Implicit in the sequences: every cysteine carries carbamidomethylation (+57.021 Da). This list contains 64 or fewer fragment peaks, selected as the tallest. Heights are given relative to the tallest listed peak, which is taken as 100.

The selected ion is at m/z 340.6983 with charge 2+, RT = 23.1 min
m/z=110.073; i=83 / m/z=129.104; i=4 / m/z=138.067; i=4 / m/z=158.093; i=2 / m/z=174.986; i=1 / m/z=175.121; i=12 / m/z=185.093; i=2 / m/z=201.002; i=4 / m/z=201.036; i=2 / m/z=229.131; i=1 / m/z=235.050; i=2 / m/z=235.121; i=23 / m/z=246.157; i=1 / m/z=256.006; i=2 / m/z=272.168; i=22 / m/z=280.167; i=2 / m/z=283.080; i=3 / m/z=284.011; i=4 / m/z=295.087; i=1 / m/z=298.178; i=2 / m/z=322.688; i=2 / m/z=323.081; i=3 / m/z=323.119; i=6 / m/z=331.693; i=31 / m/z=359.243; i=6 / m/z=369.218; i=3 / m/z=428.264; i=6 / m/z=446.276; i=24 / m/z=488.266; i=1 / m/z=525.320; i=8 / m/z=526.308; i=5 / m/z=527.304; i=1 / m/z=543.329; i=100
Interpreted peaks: 175.121 y1 +R | 246.157 y2 +A | 359.243 y3 +L | 446.276 y4 +S | 543.329 y5 +P | 272.168 y5++ | 235.121 b2 +HP | 158.093 y1-NH3 | 229.131 y2-NH3 | 428.264 y4-H2O | 525.320 y5-H2O | 526.308 y5-NH3 | 488.266 b5-H2O | 331.693 p-H2O++ | 185.093 int(PS) | 280.167 int(PSL-H2O) | 298.178 int(PSL) | 369.218 int(PSLA) | 110.073 imm(H)
Proposed peptide: HPSLAR
Reliability: very high
Formula: C29H49N11O8
Monoisotopic mass: 679.3766 Da
Taxon: Homo sapiens
Precursor neutral mass: 679.382 Da
Residues whose order the peaks leave open: none

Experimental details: Source species: Homo sapiens. Protease used: trypsin. Fragmentation method: HCD.